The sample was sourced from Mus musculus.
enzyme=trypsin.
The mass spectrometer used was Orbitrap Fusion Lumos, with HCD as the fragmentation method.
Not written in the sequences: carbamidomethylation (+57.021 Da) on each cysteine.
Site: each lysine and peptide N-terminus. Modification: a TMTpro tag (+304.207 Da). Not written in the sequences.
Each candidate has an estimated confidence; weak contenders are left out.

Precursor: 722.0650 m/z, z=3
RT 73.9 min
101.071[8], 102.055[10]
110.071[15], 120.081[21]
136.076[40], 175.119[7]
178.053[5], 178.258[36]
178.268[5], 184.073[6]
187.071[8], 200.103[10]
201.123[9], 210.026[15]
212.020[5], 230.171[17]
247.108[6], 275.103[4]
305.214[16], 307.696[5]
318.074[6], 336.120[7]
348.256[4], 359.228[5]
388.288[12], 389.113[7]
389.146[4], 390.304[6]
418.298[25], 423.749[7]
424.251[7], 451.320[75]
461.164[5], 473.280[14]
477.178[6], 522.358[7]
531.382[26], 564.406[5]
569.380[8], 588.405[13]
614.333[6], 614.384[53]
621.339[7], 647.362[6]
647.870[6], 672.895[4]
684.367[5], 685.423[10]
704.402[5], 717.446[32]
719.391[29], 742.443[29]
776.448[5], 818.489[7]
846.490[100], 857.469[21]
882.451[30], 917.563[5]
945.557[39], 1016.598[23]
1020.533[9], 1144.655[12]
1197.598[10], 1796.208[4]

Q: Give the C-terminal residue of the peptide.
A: K, that is, lysine.

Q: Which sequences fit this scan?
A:
1) LLGEEVAQYDGAYK (prob. 0.99)

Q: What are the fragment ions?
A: immonium Q at 101.071, immonium E at 102.055, immonium Y at 136.076, internal-GE at 187.071, internal-AQ at 200.103, tag ion at 305.214, y2^2 at 307.696, internal-YDG at 336.120, a1 at 390.304, b1 at 418.298, y1 at 451.320, b2 at 531.382, b3 at 588.405, y2 at 614.384, y3 at 685.423, b4 at 717.446, y4 at 742.443, a5 at 818.489, b5 at 846.490, y5 at 857.469, a6 at 917.563, b6 at 945.557, b7 at 1016.598, y6 at 1020.533, b8 at 1144.655

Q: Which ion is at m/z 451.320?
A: m/z 451.320, ion y1, the last residue (K), charge 1+.

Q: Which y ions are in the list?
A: y1, y2, y3, y4, y5 and y6.